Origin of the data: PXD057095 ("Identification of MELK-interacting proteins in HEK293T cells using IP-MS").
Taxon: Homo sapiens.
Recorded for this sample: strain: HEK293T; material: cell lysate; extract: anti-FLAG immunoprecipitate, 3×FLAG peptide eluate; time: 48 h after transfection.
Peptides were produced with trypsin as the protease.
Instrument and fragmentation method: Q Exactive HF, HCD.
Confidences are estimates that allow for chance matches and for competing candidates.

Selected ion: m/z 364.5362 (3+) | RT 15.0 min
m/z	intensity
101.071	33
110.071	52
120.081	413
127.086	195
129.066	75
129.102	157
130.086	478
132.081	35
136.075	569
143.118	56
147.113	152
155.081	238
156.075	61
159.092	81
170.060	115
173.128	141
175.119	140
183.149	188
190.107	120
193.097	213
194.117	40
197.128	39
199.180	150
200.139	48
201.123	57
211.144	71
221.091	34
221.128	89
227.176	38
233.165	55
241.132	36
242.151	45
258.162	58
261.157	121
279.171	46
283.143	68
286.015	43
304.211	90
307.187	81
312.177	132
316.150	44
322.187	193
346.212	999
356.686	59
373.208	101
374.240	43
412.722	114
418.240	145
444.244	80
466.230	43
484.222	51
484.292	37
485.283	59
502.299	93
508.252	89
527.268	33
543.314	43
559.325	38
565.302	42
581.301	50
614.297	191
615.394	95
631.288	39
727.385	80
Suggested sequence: GPLPLSSQHR
Confidence: 0.99
Mods: none
Taxon: Homo sapiens
Neutral mass: 1090.587 Da
Residues the ladder does not order: G1-P2, S7-Q8
Peak labels: 155.081 = b2; 127.086 = a2; 614.297 = y5; 175.119 = y1; 312.177 = y2; 412.722 = y7(2+); 727.385 = y6; 110.071 = imm. H; 101.071 = imm. Q; 527.268 = y4